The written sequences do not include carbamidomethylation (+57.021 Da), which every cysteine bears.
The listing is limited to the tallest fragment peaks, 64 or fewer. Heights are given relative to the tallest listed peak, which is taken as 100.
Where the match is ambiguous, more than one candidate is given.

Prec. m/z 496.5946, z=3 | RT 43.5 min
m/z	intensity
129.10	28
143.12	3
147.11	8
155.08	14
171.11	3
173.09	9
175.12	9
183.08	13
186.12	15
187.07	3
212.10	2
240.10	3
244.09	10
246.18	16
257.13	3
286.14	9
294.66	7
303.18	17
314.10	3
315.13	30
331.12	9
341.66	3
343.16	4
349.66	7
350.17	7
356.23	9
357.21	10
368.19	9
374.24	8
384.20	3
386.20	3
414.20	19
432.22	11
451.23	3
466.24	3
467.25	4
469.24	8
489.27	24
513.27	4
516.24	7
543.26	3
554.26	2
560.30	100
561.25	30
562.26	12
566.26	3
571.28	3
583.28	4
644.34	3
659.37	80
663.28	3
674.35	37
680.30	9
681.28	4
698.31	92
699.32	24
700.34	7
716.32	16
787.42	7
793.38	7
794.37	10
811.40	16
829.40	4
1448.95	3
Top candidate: EAGKTNDLVADQVK
Chance of being right: 0.99
Could also be: none
Mods: none
Theoretical neutral mass: 1486.7627 Da
Error: -0.5 ppm
Explained intensity: 68%
Bonds covered: 9 of 13
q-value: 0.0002
From protein: Triosephosphate isomerase (tpiA, P27876)
Protein positions: 135-148
Organism: Bacillus subtilis
Peaks accounted for:
129.10	28	y1-H2O
143.12	3	int. VA-CO
147.11	8	y1
155.08	14	?
171.11	3	int. VA
173.09	9	a2
175.12	9	?
183.08	13	b2-H2O
186.12	15	int. GK
187.07	3	int. AD
212.10	2	?
240.10	3	b3-H2O
244.09	10	int. DQ
246.18	16	y2
257.13	3	?
286.14	9	?
294.66	7	?
303.18	17	?
314.10	3	?
315.13	30	int. ADQ
331.12	9	int. TND
341.66	3	?
343.16	4	int. NDL
349.66	7	b7-H2O^2
350.17	7	?
356.23	9	y3-H2O
357.21	10	y3-NH3
368.19	9	b4-H2O
374.24	8	y3
384.20	3	?
386.20	3	b4
414.20	19	int. VADQ
432.22	11	?
451.23	3	?
466.24	3	?
467.25	4	?
469.24	8	b5-H2O
489.27	24	y4
513.27	4	?
516.24	7	?
543.26	3	?
554.26	2	?
560.30	100	y5
561.25	30	?
562.26	12	?
566.26	3	?
571.28	3	?
583.28	4	b6-H2O
644.34	3	y12^2
659.37	80	y6
663.28	3	?
674.35	37	?
680.30	9	?
681.28	4	?
698.31	92	b7-H2O
699.32	24	?
700.34	7	?
716.32	16	b7
787.42	7	?
793.38	7	?
794.37	10	?
811.40	16	b8-H2O
829.40	4	b8
1448.95	3	?

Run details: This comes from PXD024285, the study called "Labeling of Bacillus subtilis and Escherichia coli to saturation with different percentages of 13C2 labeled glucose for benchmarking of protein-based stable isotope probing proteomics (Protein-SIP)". Species in the dataset: Escherichia coli and Bacillus subtilis subsp. subtilis 6051-HGW. Experimental condition: strain: ATCC 6051; material: cells; medium: Bacillus minimal medium with glucose; treatment: glucose-2-13C labeling; dose: 0% 13C2 glucose (natural abundance). The peptides come from proteins digested with trypsin. Instrument: Q Exactive Plus (fragmentation by HCD).